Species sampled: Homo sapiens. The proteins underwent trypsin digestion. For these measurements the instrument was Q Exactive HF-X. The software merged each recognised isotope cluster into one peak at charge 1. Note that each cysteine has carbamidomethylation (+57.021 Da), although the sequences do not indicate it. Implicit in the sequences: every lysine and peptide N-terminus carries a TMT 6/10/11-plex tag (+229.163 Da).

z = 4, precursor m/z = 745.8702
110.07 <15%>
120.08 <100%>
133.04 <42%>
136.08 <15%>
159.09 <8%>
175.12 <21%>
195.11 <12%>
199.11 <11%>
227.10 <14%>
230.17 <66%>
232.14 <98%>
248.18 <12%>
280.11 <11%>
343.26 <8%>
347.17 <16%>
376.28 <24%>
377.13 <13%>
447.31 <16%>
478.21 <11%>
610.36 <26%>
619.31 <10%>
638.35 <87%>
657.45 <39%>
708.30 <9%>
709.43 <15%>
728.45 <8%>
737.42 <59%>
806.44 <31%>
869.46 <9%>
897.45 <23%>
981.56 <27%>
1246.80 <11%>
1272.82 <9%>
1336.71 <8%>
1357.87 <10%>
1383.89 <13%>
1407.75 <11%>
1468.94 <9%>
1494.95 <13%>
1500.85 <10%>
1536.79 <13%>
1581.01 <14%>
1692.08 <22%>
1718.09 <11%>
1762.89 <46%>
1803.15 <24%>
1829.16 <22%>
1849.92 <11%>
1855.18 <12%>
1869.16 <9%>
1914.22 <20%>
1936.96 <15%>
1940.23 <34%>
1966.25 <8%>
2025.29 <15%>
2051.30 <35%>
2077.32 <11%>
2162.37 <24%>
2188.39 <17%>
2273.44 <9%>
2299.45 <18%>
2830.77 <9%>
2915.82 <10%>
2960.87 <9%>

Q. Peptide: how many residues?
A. 23 amino acid residues.

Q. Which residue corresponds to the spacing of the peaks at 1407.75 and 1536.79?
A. The interval measures 129.04 and matches glutamate (E), residue mass 129.04.

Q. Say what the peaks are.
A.
| m/z | ion |
|---|---|
| 175.12 | y1 |
| 232.14 | y2 |
| 347.17 | y3 |
| 478.21 | y4 |
| 708.30 | y6 |
| 1336.71 | y10 |
| 1407.75 | y11 |
| 1536.79 | y12 |
| 1762.89 | y14 |
| 1849.92 | y15 |
| 1936.96 | y16 |
| 638.35 | b4 |
| 737.42 | b5 |
| 897.45 | b6 |
| 610.36 | a4 |
| 709.43 | a5 |
| 869.46 | a6 |
| 120.08 | immonium F |
| 133.04 | immonium C(cam) |
| 230.17 | cleaved tag |

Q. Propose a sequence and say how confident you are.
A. GFGFVCFSSPEEATKAVTEMN[Deamidated]GR
Estimated confidence: 99%
Lower-ranked matches: none